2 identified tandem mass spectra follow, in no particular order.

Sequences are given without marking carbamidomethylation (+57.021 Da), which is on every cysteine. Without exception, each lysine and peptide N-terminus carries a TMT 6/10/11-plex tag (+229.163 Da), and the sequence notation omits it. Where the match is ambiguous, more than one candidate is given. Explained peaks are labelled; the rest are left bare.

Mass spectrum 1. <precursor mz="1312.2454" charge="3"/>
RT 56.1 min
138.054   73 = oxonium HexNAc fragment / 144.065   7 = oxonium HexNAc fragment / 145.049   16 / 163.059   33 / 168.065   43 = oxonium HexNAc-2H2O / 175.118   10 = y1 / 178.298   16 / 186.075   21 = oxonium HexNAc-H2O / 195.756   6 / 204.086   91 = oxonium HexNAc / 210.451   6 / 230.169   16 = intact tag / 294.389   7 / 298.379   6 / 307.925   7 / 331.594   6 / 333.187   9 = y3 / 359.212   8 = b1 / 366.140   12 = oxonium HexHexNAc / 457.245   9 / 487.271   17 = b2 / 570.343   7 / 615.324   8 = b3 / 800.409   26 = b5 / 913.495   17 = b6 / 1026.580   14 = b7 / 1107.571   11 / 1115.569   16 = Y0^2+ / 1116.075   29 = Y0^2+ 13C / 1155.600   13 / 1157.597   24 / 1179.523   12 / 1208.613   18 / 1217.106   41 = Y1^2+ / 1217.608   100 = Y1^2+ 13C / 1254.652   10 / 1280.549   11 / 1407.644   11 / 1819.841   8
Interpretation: EQQGQLLEVGWN(HexNAc2Hex8)NTASAR via the M+2 peak
Certainty: 0.90
Formula: C156[13C]4H259N30[15N]O82 | Intensity explained: 70%

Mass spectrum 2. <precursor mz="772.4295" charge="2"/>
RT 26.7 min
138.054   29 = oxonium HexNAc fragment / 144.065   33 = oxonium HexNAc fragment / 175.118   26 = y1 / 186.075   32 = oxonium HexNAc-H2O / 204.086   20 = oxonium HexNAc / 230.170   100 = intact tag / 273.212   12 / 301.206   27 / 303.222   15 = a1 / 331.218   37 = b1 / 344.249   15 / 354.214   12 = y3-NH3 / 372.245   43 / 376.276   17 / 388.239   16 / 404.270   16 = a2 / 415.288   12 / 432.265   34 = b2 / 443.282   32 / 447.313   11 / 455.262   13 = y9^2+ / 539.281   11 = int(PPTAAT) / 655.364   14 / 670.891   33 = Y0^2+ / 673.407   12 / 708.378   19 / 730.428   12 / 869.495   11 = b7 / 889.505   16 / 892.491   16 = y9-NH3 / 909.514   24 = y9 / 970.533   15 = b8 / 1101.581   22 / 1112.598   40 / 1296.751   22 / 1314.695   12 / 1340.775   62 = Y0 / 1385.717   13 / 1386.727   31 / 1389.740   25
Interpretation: TTPPTAATPVR, carrying O-linked sugar of composition HexNAc1 (+203.079 Da) at an undetermined site
Certainty: 0.90

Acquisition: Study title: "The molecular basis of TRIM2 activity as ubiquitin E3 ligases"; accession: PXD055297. Species in the dataset: Homo sapiens and Mus musculus. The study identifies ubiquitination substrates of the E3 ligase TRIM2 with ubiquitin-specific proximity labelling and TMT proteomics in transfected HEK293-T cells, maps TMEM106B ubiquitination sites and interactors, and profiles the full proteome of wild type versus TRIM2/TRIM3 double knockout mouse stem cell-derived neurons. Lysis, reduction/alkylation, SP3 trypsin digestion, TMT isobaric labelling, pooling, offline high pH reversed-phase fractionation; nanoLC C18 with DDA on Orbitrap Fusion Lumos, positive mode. Conditions of this sample: method: TMT isobaric labelling, high pH reversed-phase fractionation, nanoLC-MS/MS DDA; fraction: fraction 7. Proteins were subjected to digestion with trypsin. Acquired with HCD fragmentation.